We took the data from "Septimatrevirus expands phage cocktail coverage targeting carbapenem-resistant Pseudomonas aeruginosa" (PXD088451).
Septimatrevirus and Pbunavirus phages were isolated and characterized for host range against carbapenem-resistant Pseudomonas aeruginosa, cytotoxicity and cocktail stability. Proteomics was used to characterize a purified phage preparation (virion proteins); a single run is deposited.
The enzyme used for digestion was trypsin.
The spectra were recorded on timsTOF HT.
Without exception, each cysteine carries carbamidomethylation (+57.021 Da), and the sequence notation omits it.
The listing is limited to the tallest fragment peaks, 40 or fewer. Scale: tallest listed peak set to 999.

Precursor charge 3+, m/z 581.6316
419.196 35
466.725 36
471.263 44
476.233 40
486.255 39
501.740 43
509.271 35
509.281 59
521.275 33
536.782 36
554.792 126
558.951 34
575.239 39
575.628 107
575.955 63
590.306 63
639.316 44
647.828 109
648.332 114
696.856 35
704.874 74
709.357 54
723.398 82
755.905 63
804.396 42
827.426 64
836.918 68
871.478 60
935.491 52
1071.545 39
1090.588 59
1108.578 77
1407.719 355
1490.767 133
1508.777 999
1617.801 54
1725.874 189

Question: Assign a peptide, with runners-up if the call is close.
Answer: AYTLDAHTFTLAYQK [0.99]

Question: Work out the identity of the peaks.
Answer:
m/z 1508.777: y_13+
m/z 1407.719: y_12+
m/z 1490.767: y_13-H2O+
m/z 554.792: y_9++
m/z 648.332: y_11++ 13C
m/z 647.828: y_11++
m/z 575.628: precursor-H2O+++
m/z 723.398: y_6+
m/z 1108.578: y_9+
m/z 827.426: y_14-H2O++
m/z 575.955: precursor-NH3+++
m/z 590.306: y_10++
m/z 1090.588: y_9-H2O+
m/z 639.316: y_11-NH3++
m/z 501.740: b_9-H2O++
m/z 486.255: y_8++
m/z 509.271: y_4+

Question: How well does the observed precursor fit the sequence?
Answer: The calculated value is m/z 581.6298, and the resulting error is +3.1 ppm.